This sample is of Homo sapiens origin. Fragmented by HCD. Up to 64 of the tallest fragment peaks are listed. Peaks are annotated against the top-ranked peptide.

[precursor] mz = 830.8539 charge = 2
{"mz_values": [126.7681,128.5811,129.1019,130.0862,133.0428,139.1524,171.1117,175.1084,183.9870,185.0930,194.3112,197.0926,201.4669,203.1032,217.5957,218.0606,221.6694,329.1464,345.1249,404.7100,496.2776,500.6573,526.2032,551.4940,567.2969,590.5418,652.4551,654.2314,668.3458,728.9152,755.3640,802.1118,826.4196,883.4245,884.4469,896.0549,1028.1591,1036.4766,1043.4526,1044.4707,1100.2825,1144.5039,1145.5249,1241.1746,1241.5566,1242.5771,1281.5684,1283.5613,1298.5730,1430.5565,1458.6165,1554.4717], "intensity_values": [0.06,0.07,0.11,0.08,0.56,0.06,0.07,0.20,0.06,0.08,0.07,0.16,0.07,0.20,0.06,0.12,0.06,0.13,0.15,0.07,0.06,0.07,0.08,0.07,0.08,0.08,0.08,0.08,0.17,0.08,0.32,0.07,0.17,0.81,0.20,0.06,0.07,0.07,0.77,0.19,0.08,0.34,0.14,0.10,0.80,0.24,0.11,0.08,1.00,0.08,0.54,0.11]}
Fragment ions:
567.2969 → y5
668.3458 → y6
755.3640 → y7
826.4196 → y8
883.4245 → y9
1043.4526 → y10
1144.5039 → y11
1241.5566 → y12
1298.5730 → y13
1458.6165 → y14
203.1032 → b2
1281.5684 → y13-NH3
185.0930 → b2-H2O
345.1249 → b3-H2O
175.1084 → a2
218.0606 → internal-C[Carbamidomethyl]G
133.0428 → Imm-C(cam)
Peptide: TTC[Carbamidomethyl]GPTC[Carbamidomethyl]GASTTGSRF (confidence 0.99)
Elemental formula: C65H105N21O26S2; Calculated monoisotopic mass: 1659.6981 Da; Mass error: -2.9 ppm; Source protein: Keratin, type I cuticular Ha8 (KRT38, O76015); Residues: 441-456; Species: Homo sapiens; Residues the ladder does not order: T12-F16